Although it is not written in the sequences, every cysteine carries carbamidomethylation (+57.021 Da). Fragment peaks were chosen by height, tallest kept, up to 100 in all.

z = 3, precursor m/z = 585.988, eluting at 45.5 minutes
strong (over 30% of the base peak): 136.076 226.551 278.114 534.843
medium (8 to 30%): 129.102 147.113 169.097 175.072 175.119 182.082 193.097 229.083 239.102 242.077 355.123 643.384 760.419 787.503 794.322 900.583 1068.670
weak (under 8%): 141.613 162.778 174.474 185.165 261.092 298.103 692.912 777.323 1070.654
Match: [+42.0106]-ADSGVTDPALAAELKKK (probable, 90%)
Mods: acetylation on the N-terminus; Theoretical neutral mass: 1754.9414 Da; Share of listed intensity explained: 33%; Bonds covered: 5 of 16; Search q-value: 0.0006; Observed mass: 1754.942 Da
Peak identities: 129.10 = y(1)-H2O, 147.11 = y(1), 229.08 = b(2), 298.10 = b(3)-H2O, 355.12 = b(4)-H2O, 534.84 = y(10)^2, 787.50 = y(7), 900.58 = y(8), 1068.67 = y(10)

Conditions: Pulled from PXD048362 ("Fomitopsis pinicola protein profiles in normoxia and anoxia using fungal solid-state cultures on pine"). In terms of species, the sample is from Fomitopsis pinicola. enzyme=trypsin. Spectra were acquired on Orbitrap Exploris 480.